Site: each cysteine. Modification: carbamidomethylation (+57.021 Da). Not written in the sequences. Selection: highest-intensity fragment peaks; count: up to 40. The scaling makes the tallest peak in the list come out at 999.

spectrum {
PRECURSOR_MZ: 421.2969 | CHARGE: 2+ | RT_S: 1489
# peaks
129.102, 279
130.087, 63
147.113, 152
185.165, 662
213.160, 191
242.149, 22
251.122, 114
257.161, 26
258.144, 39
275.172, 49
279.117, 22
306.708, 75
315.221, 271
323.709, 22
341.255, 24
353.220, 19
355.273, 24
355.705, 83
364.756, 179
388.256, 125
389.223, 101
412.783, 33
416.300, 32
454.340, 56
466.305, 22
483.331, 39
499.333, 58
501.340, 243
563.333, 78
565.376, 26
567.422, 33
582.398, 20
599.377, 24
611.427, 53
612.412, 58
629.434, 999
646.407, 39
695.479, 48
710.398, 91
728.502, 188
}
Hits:
- LVKILQK: 0.99
Backbone bonds with an ion: 6 of 6 | Observed mass: 840.579 Da | Stretches of unproven order: none
Assignments: 129.102 (y1-H2O), 130.087 (y1-NH3), 147.113 (y1), 185.165 (a2), 213.160 (b2), 242.149 (int(LQ)), 257.161 (y2-H2O), 258.144 (y2-NH3), 275.172 (y2), 306.708 (y5-NH3²⁺), 315.221 (y5²⁺), 341.255 (b3), 355.273 (int(KIL)), 364.756 (y6²⁺), 388.256 (y3), 412.783 (p-NH3²⁺), 454.340 (b4), 483.331 (y4-H2O), 501.340 (y4), 567.422 (b5), 612.412 (y5-NH3), 629.434 (y5), 695.479 (b6), 728.502 (y6)

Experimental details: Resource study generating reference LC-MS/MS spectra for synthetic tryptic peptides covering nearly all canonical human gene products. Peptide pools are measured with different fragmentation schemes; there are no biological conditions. Sample conditions: run type: standard. Dissociation method: HCD. These are synthetic peptides, not a digest.